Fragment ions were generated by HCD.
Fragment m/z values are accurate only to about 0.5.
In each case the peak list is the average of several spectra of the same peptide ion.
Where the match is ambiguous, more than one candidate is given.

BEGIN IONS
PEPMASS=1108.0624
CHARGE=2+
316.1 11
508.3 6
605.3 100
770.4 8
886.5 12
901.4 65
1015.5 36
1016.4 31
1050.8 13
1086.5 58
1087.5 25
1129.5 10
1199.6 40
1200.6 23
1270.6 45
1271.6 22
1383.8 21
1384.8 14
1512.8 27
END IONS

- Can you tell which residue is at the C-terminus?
  R (arginine).

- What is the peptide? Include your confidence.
  DTVQC(cam)VELAIANPAKPGEFR
Probability: 0.99

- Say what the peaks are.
  b3 (316.1), y4 (508.3), y5 (605.3), y16^2 (886.5), y8 (901.4), y9 (1015.5), y19^2 (1050.8), y10 (1086.5), y10 M+1 (1087.5), b10 (1129.5), y11 (1199.6), y12 (1270.6), y12 M+1 (1271.6), y13 (1383.8), y13 M+1 (1384.8), y14 (1512.8)

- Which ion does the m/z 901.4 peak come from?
  At m/z 901.4: y8, corresponding to the last 8 residues (PAKPGEFR), charge 1+.